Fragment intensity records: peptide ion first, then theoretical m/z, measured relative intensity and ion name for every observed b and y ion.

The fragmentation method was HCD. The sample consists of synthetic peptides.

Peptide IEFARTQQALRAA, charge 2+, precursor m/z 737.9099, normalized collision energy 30
1158.627   10 b10
1045.542   9 b9
974.505   6 b8
858.479   22 y8
846.447   4 b7
757.432   9 y7
657.867   49 b11(2+)
629.373   5 y6
617.341   49 b5
616.847   100 y11(2+)
523.275   12 b9(2+)
501.314   7 y5
487.756   4 b8(2+)
430.277   4 y4
390.202   5 b3
317.193   6 y3
243.134   22 b2
161.092   6 y2

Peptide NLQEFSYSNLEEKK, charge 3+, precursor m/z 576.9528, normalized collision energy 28
1244.616   14 y10
1097.547   21 y9
1010.515   17 y8
847.452   35 y7
807.904   10 y13(2+)
760.420   14 y6
751.362   100 y12(2+)
687.333   56 y11(2+)
646.377   8 y5
622.812   44 y10(2+)
549.277   24 y9(2+)
533.293   13 y4
505.761   10 y8(2+)
485.235   3 b4
424.230   11 y7(2+)
404.250   6 y3
356.193   14 b3
275.208   14 y2
228.134   36 b2
147.113   22 y1

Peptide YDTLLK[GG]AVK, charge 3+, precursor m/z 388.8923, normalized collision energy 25
919.488   7 b7
785.524   32 y6
672.440   94 y5
606.313   8 b5
559.356   98 y4
501.303   9 y8(2+)
493.229   19 b4
443.790   10 y7(2+)
393.266   10 y6(2+)
380.145   57 b3
336.724   15 y5(2+)
317.218   64 y3
280.182   8 y4(2+)
279.098   64 b2
246.181   40 y2
159.113   6 y3(2+)
147.113   100 y1

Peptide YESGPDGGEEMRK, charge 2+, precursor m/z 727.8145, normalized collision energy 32
1291.558   5 y12
1162.516   62 y11
1075.484   29 y10
1018.462   38 y9
921.409   14 y8
806.383   55 y7
749.361   12 y6
692.340   5 y5
649.246   4 b6
646.283   18 y12(2+)
581.761   100 y11(2+)
563.297   11 y4
538.245   39 y10(2+)
509.735   45 y9(2+)
461.208   1 y8(2+)
437.167   3 b4
434.254   11 y3
403.695   6 y7(2+)
380.145   10 b3
303.214   4 y2
293.113   45 b2
147.113   3 y1

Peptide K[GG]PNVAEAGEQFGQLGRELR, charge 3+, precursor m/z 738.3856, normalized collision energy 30
1138.549   1 b10
1020.019   2 b18(2+)
1010.490   2 b9
986.006   96 y18(2+)
963.477   6 b17(2+)
937.479   69 y17(2+)
881.448   24 b8
880.458   35 y16(2+)
830.924   100 y15(2+)
824.426   3 b7
795.405   30 y14(2+)
753.389   6 b6
730.884   34 y13(2+)
695.365   18 y12(2+)
666.855   2 y11(2+)
630.368   2 y5
624.346   7 b5
602.333   11 y10(2+)
569.778   1 b10(2+)
553.309   25 b4
538.304   2 y9(2+)
464.770   1 y8(2+)
454.241   15 b3
417.246   1 y3
340.198   38 b2
288.203   29 y2
209.126   2 y3(2+)
175.119   13 y1

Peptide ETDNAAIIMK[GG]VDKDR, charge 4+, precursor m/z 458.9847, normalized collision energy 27
1005.515   7 y7
874.474   9 y6
715.326   2 b7
687.382   4 y11(2+)
651.864   14 y10(2+)
632.336   13 y5
616.345   65 y9(2+)
602.242   12 b6
559.803   100 y8(2+)
533.268   6 y4
531.205   19 b5
503.261   74 y7(2+)
460.167   6 b4
437.741   18 y6(2+)
418.241   6 y3
411.232   4 y9(3+)
373.538   6 y8(3+)
290.146   1 y2
175.119   10 y1

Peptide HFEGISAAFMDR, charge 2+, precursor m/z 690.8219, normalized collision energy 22
1243.578   33 y11
1096.509   100 y10
967.467   50 y9
797.361   50 y7
584.283   33 b5
414.177   17 b3
285.135   100 b2
175.119   17 y1

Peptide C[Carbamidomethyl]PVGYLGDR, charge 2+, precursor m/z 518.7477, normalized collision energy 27
876.457   14 y8
862.376   2 b8
779.405   48 y7
690.328   2 b6
680.336   100 y6
623.315   21 y5
577.244   4 b5
460.251   23 y4
438.732   45 y8(2+)
414.181   7 b4
390.206   2 y7(2+)
357.159   53 b3
347.167   16 y3
258.091   12 b2
175.119   15 y1

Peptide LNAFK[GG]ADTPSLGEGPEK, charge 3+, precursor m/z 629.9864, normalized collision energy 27
1200.574   29 y12
1159.574   3 b10
1129.537   19 y11
1014.510   16 y10
975.489   20 b8
913.463   100 y9
887.934   19 y16(2+)
874.442   8 b7
830.912   35 y15(2+)
816.410   48 y8
795.394   30 y14(2+)
759.415   4 b6
729.378   30 y7
721.860   36 y13(2+)
688.378   7 b5
616.294   71 y6
559.272   8 y5
507.759   11 y10(2+)
488.248   7 b8(2+)
457.235   96 y9(2+)
446.240   5 b4
430.230   26 y4
373.208   5 y3
365.193   3 y7(2+)
299.171   28 b3
228.134   52 b2
147.113   4 y1

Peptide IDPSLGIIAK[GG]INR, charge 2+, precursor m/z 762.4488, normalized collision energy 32
1295.779   15 y11
1198.727   21 y10
1111.695   27 y9
998.611   100 y8
941.589   23 y7
828.505   78 y6
809.477   2 b8
715.421   46 y5
696.393   9 b7
648.393   45 y11(2+)
644.384   17 y4
583.309   12 b6
526.287   6 b5
414.756   2 y6(2+)
413.203   4 b4
402.246   9 y3
289.162   6 y2
229.118   10 b2
175.119   5 y1

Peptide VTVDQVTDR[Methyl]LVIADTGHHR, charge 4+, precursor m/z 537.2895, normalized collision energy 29
923.980   68 y16(2+)
906.454   50 y8
866.466   32 y15(2+)
802.437   58 y14(2+)
793.370   53 y7
752.903   68 y13(2+)
722.333   33 y6
702.379   12 y12(2+)
683.027   53 y18(3+)
649.345   98 y17(3+)
644.865   11 y11(2+)
616.322   91 y16(3+)
607.306   41 y5
577.980   31 y15(3+)
571.314   5 b10(2+)
535.294   13 y14(3+)
506.258   22 y4
503.265   4 y9(2+)
502.271   26 y13(3+)
453.731   28 y8(2+)
449.237   4 y3
415.219   5 b4
397.189   22 y7(2+)
361.670   4 y6(2+)
312.178   17 y2
304.157   45 y5(2+)
225.122   13 y3(2+)
201.123   100 b2
175.119   20 y1

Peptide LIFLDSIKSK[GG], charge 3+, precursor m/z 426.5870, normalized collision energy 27
1051.578   3 y8
904.510   23 y7
791.426   100 y6
676.399   26 y5
589.367   9 y4
582.835   5 y9(2+)
526.293   7 y8(2+)
476.283   20 y3
452.759   4 y7(2+)
374.244   5 b3
348.188   11 y2
261.156   45 y1
227.175   33 b2

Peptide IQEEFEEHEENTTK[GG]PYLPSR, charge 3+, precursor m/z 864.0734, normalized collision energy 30
1685.824   1 y13
1616.671   1 b13
1548.765   2 y12
1419.723   4 y11
1414.576   1 b11
1300.533   2 b10
1290.680   3 y10
1239.064   3 y19(2+)
1175.035   23 y18(2+)
1171.490   3 b9
1110.514   8 y17(2+)
1075.589   7 y8
1045.993   9 y16(2+)
1042.448   2 b8
974.542   13 y7
972.458   3 y15(2+)
929.908   1 b14(2+)
907.937   4 y14(2+)
843.416   10 y13(2+)
732.404   100 y6
635.351   6 y5
500.235   2 b4
487.775   8 y7(2+)
472.288   7 y4
371.193   6 b3
366.706   9 y6(2+)
359.204   24 y3
242.150   23 b2
175.119   3 y1